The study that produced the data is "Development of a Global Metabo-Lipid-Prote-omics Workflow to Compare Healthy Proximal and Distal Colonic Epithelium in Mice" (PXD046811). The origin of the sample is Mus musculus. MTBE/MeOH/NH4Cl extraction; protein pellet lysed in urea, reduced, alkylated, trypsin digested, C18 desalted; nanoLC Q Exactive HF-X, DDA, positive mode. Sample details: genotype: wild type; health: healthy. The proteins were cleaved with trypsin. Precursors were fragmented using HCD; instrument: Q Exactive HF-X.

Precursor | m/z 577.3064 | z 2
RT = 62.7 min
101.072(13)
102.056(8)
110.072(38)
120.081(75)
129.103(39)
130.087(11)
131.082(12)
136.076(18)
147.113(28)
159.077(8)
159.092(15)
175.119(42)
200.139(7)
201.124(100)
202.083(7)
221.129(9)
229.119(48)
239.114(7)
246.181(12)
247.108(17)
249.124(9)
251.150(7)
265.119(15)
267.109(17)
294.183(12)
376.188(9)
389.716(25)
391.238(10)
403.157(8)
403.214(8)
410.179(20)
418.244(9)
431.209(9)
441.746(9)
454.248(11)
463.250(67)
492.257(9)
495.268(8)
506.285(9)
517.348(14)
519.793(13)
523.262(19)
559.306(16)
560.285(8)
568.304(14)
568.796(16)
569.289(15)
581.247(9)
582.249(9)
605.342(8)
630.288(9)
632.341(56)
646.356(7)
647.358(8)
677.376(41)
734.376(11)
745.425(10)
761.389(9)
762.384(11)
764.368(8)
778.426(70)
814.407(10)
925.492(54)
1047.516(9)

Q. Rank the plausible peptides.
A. DLFTC(cam)TIKR
Probability correct: 99%

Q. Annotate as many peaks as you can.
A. 201.124: a_2, 120.081: F immonium, 778.426: y_6, 463.250: y_7²⁺, 925.492: y_7, 229.119: b_2, 175.119: y_1, 677.376: y_5, 389.716: y_6²⁺, 568.796: parent-NH3²⁺, 568.304: parent-H2O²⁺, 517.348: y_4, 519.793: y_8²⁺, 454.248: y_7-H2O²⁺, 221.129: internal FT-CO, 249.124: internal FT, 376.188: b_3

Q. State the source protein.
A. Cullin-associated NEDD8-dissociated protein 1 (Cand1, Q6ZQ38), residues 567 to 575.

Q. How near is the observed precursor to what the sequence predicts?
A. The expected m/z is 577.3053, making the error +1.8 ppm.